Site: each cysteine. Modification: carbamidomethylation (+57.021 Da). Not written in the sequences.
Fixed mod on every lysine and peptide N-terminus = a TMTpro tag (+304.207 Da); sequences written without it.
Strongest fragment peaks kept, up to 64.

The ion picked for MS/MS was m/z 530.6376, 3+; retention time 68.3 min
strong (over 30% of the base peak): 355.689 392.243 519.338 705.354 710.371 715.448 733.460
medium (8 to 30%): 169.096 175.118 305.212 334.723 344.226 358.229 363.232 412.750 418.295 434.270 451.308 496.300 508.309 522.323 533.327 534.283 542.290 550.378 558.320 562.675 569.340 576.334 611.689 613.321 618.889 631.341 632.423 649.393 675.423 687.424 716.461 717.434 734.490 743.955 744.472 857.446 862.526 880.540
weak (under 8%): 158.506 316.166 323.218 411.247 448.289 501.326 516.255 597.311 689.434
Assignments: y1 +R (175.118) | y3 +VH (411.247) | y4 +M (542.290) | y5 +A (613.321) | y6 +P (710.371) | y6++ (355.689) | y7 +F (857.446) | b1 +L (418.295) | b2 +T (519.338) | b3 +I (632.423) | b4 +T (733.460) | b5 +F (880.540) | b2-H2O (501.326) | b5-H2O (862.526) | int FPA (316.166) | intact tag (305.212)
Possible identities:
- LTITFPAMVHR - confident
PTMs: only the fixed ones; Chemical formula: C67[13C]7H121N17[15N]2O17S; Theoretical neutral mass: 1588.9084 Da; Precursor mass error: -11.0 ppm; Backbone bonds with an ion: 9 of 10; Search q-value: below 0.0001; Protein match: DNA-directed RNA polymerase I subunit RPA1 (POLR1A, O95602); Measured neutral mass: 1588.891 Da; Residues whose order the peaks leave open: V9-H10

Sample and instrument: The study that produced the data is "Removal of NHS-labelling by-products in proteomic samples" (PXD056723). Species in the dataset: Homo sapiens and Bos taurus. Enzymatic digestion was performed using trypsin. Acquired on Orbitrap Ascend with HCD.